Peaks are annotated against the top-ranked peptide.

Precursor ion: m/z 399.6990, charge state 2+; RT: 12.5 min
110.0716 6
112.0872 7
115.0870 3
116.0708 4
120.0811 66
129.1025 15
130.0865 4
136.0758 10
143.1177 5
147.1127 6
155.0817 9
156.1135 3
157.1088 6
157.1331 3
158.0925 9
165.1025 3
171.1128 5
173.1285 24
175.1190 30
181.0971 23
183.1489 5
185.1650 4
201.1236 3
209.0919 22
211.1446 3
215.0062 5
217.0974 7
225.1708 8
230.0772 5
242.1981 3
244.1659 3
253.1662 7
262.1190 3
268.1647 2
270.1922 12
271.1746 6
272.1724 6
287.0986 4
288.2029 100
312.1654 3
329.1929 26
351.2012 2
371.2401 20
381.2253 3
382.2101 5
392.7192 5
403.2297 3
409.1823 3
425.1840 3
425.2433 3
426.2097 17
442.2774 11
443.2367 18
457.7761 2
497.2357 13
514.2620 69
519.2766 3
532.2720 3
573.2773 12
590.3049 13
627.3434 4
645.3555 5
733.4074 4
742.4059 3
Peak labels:
y1 175.1190
y2 272.1724
y3 329.1929
y4 443.2367
y5 590.3049
b2 209.0919
y1-H2O 157.1088
y1-NH3 158.0925
y3-NH3 312.1654
y4-NH3 426.2097
y5-NH3 573.2773
a2 181.0971
immonium R-NH3 112.0872
immonium F 120.0811
Candidate sequences:
1. (pyro)-QPFNGPR, firm, 99%
Mods: cyclisation to pyroglutamate on the N-terminus
Calculated mass: 797.3820 Da
Precursor error: +1.8 ppm
Share of listed intensity explained: 37%
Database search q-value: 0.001
Protein: 40S ribosomal protein S17 (LOC100846322, I1I4T0)
Location: 134-140
Observed mass: 797.383 Da

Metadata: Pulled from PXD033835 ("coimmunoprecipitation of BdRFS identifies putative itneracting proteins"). This sample is of Brachypodium distachyon origin. Co-IP eluates run briefly on 12.5% SDS-PAGE, excised as single band, reduced, alkylated, in-gel trypsin digested; nanoLC on C18 PepMap 25 cm, 30 min gradient; Q Exactive HF-X top-15 DDA with HCD. Sample details: material: leaf; health: healthy; extract: co-immunoprecipitation eluate, in-gel trypsin digest. Digestion of the proteins employed trypsin. Peptides were fragmented with HCD.